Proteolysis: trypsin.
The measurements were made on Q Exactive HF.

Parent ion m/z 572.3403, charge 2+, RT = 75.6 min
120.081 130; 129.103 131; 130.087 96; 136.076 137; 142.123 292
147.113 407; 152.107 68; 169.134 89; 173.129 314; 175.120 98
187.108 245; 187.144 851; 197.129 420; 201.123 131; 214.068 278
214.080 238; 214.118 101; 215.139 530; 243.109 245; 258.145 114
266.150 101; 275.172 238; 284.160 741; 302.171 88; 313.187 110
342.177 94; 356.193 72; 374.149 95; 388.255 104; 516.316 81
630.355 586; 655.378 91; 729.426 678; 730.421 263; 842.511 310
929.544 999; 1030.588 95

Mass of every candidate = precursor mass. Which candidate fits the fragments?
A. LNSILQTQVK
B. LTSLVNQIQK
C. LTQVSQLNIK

Pick B, LTSLVNQIQK. Matched ions (b and y): 3 for A, 11 for B and 4 for C.

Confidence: almost certain, 99%
Fragment annotation: y1-H2O = 129.103; y1-NH3 = 130.087; y1 = 147.113; internal SL-CO = 173.129; a2 = 187.144; b2-H2O = 197.129; internal SL = 201.123; internal VN = 214.118; b2 = 215.139; internal NQ = 243.109; y2-NH3 = 258.145; y2 = 275.172; b3-H2O = 284.160; b3 = 302.171; internal VNQ = 342.177; internal NQI = 356.193; y3 = 388.255; y4 = 516.316; y5 = 630.355; y6 = 729.426; y7 = 842.511; y8 = 929.544; y9 = 1030.588